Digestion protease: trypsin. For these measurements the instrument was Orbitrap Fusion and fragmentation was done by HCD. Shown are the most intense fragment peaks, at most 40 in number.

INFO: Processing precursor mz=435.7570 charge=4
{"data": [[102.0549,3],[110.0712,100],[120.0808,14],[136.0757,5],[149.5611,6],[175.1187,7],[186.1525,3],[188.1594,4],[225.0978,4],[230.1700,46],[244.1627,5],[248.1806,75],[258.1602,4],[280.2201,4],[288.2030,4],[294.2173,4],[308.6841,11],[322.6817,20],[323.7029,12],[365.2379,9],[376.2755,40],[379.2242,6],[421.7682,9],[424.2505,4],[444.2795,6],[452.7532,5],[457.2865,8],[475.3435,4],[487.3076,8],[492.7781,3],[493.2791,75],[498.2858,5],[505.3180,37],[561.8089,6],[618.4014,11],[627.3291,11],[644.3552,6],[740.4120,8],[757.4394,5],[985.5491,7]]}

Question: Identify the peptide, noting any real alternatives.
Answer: (+229.16)-REELLDHLEK(+229.16)
Conf.: high, 99%

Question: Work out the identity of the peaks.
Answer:
m/z 102.0549: immonium E
m/z 110.0712: immonium H
m/z 230.1700: tag ion
m/z 258.1602: b2++
m/z 322.6817: b3++
m/z 376.2755: y1
m/z 379.2242: b4++
m/z 487.3076: y2-H2O
m/z 493.2791: b6++
m/z 498.2858: b2-NH3
m/z 505.3180: y2
m/z 561.8089: b7++
m/z 618.4014: y3
m/z 627.3291: b3-NH3
m/z 644.3552: b3
m/z 740.4120: b4-NH3
m/z 757.4394: b4
m/z 985.5491: b6